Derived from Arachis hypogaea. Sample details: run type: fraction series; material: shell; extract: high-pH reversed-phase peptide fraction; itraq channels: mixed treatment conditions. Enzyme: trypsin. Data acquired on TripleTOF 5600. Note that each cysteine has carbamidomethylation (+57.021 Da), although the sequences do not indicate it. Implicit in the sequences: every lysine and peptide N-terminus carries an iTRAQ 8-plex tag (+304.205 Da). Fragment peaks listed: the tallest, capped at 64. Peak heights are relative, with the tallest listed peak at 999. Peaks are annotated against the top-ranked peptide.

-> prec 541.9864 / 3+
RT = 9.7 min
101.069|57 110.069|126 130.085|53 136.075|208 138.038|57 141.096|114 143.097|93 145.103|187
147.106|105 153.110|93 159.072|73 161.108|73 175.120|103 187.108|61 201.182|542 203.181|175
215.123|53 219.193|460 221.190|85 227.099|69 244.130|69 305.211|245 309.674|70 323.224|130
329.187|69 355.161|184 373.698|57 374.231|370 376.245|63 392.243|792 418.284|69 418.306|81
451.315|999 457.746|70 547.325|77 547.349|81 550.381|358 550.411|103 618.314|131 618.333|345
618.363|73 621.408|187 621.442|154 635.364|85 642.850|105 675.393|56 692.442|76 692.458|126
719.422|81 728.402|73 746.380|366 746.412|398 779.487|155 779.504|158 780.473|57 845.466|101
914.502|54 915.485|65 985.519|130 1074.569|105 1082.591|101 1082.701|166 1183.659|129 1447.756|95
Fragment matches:
101.069	immonium Q
305.211	tag ion
355.161	int(PEQ)
392.243	b1
451.315	y1
550.381	y2
618.333	b3
692.458	y4
779.487	y5
845.466	b5
985.519	b7-H2O
1074.569	b8
Leading candidate: SPEQVSAAVK
Posterior probability: 99%
Theoretical neutral mass: 1622.9453 Da; Explained intensity: 35%; Observed mass: 1622.937 Da; Stretches of unproven order: P2-E3, Q4-V5